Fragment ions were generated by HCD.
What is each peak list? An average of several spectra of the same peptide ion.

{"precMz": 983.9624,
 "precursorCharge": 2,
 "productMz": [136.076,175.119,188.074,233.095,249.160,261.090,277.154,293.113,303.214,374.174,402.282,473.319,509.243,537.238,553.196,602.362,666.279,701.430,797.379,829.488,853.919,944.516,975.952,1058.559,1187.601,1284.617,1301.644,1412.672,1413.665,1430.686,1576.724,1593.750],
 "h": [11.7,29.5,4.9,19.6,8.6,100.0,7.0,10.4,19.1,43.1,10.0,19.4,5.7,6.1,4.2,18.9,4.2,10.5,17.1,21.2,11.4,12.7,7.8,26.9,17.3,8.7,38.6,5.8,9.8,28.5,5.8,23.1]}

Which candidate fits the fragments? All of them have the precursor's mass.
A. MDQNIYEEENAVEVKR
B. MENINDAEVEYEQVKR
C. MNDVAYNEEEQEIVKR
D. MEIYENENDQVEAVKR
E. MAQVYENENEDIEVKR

MEIYENENDQVEAVKR, candidate D. Matches among the b and y ions: 5 for A, 5 for B, 3 for C, 19 for D and 3 for E.

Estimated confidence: 99%
Assignments: Imm-Y at 136.076; y1 at 175.119; a2 at 233.095; int IY-CO at 249.160; b2 at 261.090; int IY at 277.154; int YE at 293.113; y2 at 303.214; b3 at 374.174; y3 at 402.282; y4 at 473.319; a4 at 509.243; b4 at 537.238; y5 at 602.362; b5 at 666.279; y6 at 701.430; y13²⁺ at 797.379; y7 at 829.488; y14²⁺ at 853.919; y8 at 944.516; y9 at 1058.559; y10 at 1187.601; y11-NH3 at 1284.617; y11 at 1301.644; y12-H2O at 1412.672; y12-NH3 at 1413.665; y12 at 1430.686; y13-NH3 at 1576.724; y13 at 1593.750